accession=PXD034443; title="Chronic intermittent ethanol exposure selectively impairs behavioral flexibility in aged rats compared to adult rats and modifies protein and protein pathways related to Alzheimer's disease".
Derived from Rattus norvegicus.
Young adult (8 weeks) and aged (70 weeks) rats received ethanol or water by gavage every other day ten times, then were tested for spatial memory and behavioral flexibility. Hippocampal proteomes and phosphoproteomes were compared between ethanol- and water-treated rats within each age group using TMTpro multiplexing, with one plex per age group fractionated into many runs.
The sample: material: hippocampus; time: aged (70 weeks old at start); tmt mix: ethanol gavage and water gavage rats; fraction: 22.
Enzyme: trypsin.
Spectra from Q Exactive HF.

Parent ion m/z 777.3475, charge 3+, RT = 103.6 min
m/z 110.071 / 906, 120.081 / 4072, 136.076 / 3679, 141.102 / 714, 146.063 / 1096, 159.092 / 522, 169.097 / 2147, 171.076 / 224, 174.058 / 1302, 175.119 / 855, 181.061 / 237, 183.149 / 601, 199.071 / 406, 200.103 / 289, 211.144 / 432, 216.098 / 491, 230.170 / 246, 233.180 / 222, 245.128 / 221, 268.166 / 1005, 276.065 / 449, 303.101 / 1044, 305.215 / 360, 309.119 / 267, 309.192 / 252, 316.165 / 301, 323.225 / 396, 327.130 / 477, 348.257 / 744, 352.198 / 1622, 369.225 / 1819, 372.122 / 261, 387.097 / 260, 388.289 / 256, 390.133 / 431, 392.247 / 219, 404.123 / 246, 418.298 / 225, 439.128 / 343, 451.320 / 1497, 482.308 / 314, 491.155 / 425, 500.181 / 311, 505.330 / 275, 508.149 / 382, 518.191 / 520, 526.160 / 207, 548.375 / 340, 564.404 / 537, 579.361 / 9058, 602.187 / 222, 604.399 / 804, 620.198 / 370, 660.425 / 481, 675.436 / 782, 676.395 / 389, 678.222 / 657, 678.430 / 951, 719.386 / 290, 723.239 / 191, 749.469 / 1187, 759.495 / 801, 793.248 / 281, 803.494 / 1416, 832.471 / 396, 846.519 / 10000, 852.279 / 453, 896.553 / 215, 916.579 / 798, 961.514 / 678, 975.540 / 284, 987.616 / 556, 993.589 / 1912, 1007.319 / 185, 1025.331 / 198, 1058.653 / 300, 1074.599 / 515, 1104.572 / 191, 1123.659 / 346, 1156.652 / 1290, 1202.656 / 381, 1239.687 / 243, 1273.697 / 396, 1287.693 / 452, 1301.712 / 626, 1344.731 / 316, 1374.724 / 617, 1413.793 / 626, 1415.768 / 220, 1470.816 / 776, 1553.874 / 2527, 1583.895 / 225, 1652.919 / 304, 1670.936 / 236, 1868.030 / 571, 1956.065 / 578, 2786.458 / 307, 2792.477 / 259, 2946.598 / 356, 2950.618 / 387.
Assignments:
120.081	immonium F
136.076	immonium Y
141.102	int. PA-CO
146.063	a1
169.097	int. PA
174.058	b1
175.119	y1
183.149	int. PL-CO
211.144	int. PL
216.098	int. SQ
245.128	int. FP
268.166	int. PAV
276.065	int. C(+57.02)D
303.101	b2
316.165	int. FPA
352.198	y3-NH3
369.225	y3
372.122	b3-H2O
390.133	b3
404.123	int. QC(+57.02)D
439.128	int. C(+57.02)DY
482.308	y4
491.155	int. SQC(+57.02)D
500.181	b4-H2O
518.191	b4
526.160	int. C(+57.02)DYS
579.361	y5
678.222	b5
678.430	y6
749.469	y7
793.248	b6
846.519	y8
993.589	y9
1025.331	b8-H2O
1156.652	y10
1287.693	y11
1374.724	y12
Ranked matches:
1) (+42.01)-MESQC(+57.02)DYSMYFPAVPLPPR (99%)
Chemical formula: C104H152N24O31S3
Calculated mass: 2329.0217 Da
Taxon: Rattus norvegicus